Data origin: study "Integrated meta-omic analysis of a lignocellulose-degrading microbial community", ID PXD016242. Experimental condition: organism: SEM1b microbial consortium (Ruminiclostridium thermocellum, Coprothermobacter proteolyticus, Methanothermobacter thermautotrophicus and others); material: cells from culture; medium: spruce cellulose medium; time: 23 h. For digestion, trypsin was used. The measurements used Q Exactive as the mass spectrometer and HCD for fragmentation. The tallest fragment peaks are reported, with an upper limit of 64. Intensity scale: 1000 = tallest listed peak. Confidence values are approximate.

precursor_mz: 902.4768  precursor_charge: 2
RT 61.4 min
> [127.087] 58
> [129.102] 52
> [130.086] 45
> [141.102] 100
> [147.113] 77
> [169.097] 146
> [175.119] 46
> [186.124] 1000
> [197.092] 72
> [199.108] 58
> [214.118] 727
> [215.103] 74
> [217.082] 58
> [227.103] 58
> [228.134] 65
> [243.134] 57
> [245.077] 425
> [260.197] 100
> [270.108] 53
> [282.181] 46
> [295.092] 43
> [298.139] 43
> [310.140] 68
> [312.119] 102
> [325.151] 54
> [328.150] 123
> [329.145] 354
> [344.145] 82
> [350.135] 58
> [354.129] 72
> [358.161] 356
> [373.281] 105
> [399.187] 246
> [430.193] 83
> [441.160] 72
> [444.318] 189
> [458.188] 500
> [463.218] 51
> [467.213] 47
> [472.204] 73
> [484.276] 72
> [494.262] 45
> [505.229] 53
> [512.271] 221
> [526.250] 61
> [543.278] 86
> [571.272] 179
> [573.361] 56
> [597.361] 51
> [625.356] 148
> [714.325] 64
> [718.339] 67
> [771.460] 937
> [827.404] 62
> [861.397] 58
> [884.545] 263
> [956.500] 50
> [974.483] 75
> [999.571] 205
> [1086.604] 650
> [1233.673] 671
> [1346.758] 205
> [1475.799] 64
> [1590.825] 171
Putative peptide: NVDELFSDIPTEALLK
Match confidence: 99%
Other possibilities: none in contention
Calculated mass: 1802.9302 Da; Mass error: +4.9 ppm; Backbone bonds with an ion: 13 of 15; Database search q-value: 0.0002; Source protein: Probable glycine dehydrogenase (decarboxylating) subunit 1 (gcvPA, B5Y9D4); Observed mass: 1802.939 Da; Order taken from the database: N1-V2, P10-T11
Peak assignments:
mz,ion
147.113,y1
260.197,y2
373.281,y3
444.318,y4
573.361,y5
771.460,y7
884.545,y8
999.571,y9
1086.604,y10
1233.673,y11
1346.758,y12
1475.799,y13
1590.825,y14
214.118,b2
329.145,b3
458.188,b4
571.272,b5
718.339,b6
129.102,y1-18
130.086,y1-17
197.092,b2-17
312.119,b3-17
441.160,b4-17
186.124,a2
430.193,a4
543.278,a5
199.108,PT internal
215.103,VD internal
217.082,DE-28 internal
243.134,EL internal
245.077,DE internal
310.140,PTE-18 internal
328.150,PTE internal
344.145,VDE internal
350.135,FSD internal
358.161,DEL internal
399.187,PTEA internal
463.218,LFSD internal
505.229,DELF internal
512.271,PTEAL internal
625.356,PTEALL internal